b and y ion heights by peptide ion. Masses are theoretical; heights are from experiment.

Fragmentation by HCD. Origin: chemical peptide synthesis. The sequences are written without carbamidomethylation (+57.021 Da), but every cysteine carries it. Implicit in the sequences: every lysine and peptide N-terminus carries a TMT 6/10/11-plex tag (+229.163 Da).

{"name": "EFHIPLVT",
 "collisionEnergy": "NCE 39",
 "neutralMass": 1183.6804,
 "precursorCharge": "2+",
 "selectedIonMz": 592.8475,
 "mz_array": [756.424, 643.340, 506.281, 483.784, 429.271, 427.242, 413.745, 378.716, 359.213, 332.218, 219.134, 120.066, 110.071],
 "intensity_array": [310, 1000, 360, 60, 70, 140, 10, 280, 140, 10, 80, 10, 100],
 "assignment": ["b4", "b3", "b2", "b6++", "y4", "b5++", "y7++", "b4++", "b1", "y3", "y2", "y1", "imm(H)"]}

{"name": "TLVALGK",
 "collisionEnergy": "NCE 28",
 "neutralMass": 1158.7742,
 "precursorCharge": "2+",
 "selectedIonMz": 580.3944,
 "mz_array": [829.571, 784.513, 727.492, 716.487, 617.418, 614.407, 546.381, 543.370, 444.302, 433.297, 376.276, 331.218],
 "intensity_array": [320, 110, 420, 490, 1000, 510, 390, 710, 490, 600, 160, 390],
 "assignment": ["y6", "b6", "b5", "y5", "y4", "b4", "y3", "b3", "b2", "y2", "y1", "b1"]}

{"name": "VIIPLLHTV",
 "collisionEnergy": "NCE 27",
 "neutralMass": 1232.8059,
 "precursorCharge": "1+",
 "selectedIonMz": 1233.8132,
 "mz_array": [1116.734, 1015.687, 905.582, 878.628, 792.498, 765.544, 679.414, 652.460, 555.407, 469.277, 442.323, 356.193, 329.239],
 "intensity_array": [200, 360, 110, 710, 160, 380, 660, 30, 1000, 30, 230, 90, 40],
 "assignment": ["b8", "b7", "y8", "b6", "y7", "b5", "y6", "b4", "b3", "y4", "b2", "y3", "b1"]}

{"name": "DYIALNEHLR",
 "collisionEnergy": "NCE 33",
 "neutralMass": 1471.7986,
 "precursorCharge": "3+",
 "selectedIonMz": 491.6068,
 "mz_array": [1048.551, 919.509, 852.469, 805.466, 781.432, 692.382, 668.347, 621.345, 554.305, 508.260, 426.738, 425.262, 391.219, 345.197, 334.677, 288.203, 277.656, 213.135, 175.119],
 "intensity_array": [20, 30, 130, 90, 210, 810, 630, 740, 250, 1000, 30, 330, 90, 260, 100, 180, 20, 90, 210],
 "assignment": ["b7", "b6", "y7", "b5", "y6", "b4", "y5", "b3", "y4", "b2", "y7++", "y3", "y6++", "b1", "y5++", "y2", "y4++", "y3++", "y1"]}

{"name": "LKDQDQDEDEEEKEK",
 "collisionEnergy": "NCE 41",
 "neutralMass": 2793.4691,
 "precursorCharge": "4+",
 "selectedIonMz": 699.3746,
 "mz_array": [1145.586, 1120.661, 990.476, 966.957, 926.447, 868.933, 862.576, 837.915, 818.081, 807.074, 804.904, 773.393, 747.390, 715.880, 700.512, 682.869, 651.359, 625.356, 593.845, 560.834, 529.816, 505.318, 496.313, 472.302, 431.792, 408.273, 376.276, 350.760, 343.254],
 "intensity_array": [50, 40, 60, 50, 60, 200, 40, 90, 60, 30, 100, 260, 200, 100, 30, 90, 420, 270, 80, 110, 750, 230, 140, 150, 140, 1000, 310, 50, 560],
 "assignment": ["b13++", "y5", "y12++", "b12++", "y11++", "y10++", "y3", "b10++", "y14+++", "b14+++", "y9++", "b9++", "y8++", "b8++", "b2", "y7++", "b7++", "y6++", "b6++", "y5++", "b5++", "y2", "y4++", "b4++", "y3++", "b3++", "y1", "b2++", "b1"]}

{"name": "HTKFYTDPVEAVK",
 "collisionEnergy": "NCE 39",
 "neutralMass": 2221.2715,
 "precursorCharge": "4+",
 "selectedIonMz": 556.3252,
 "mz_array": [838.956, 774.435, 724.901, 676.374, 675.424, 619.357, 618.861, 568.337, 546.381, 486.805, 483.603, 475.344, 468.277, 451.252, 413.271, 412.910, 379.227, 376.276, 367.229, 324.873, 275.850, 238.176],
 "intensity_array": [20, 50, 90, 1000, 290, 40, 70, 100, 260, 170, 40, 280, 10, 360, 140, 10, 30, 670, 50, 60, 20, 30],
 "assignment": ["b10++", "b9++", "b8++", "b7++", "y4", "y12+++", "b6++", "b5++", "y3", "b4++", "b8+++", "y2", "b2", "b7+++", "b3++", "b6+++", "b5+++", "y1", "b1", "b4+++", "b3+++", "y2++"]}

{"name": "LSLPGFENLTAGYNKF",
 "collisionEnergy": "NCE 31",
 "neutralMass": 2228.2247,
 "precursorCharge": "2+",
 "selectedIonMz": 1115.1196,
 "mz_array": [1686.869, 1589.816, 1385.726, 1372.767, 1301.730, 1256.684, 1200.683, 1142.641, 1032.580, 1029.557, 973.556, 928.509, 857.472, 843.938, 800.450, 697.445, 640.423, 637.387, 543.370, 523.344, 430.286, 343.254],
 "intensity_array": [480, 50, 110, 50, 100, 170, 90, 90, 310, 270, 130, 200, 260, 220, 80, 50, 50, 130, 1000, 90, 610, 300],
 "assignment": ["y13", "y12", "y10", "b11", "b10", "y9", "b9", "y8", "b15++", "y7", "b7", "y6", "y5", "y13++", "y4", "b5", "b4", "y3", "b3", "y2", "b2", "b1"]}

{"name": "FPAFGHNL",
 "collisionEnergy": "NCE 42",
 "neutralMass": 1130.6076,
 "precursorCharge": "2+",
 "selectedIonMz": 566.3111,
 "mz_array": [755.383, 749.418, 692.397, 545.328, 500.764, 474.291, 443.742, 440.225, 383.204, 377.239, 246.145, 132.102],
 "intensity_array": [20, 780, 370, 590, 30, 120, 60, 20, 50, 1000, 50, 20],
 "assignment": ["y7", "b5", "b4", "b3", "b7++", "b2", "b6++", "y4", "y3", "b1", "y2", "y1"]}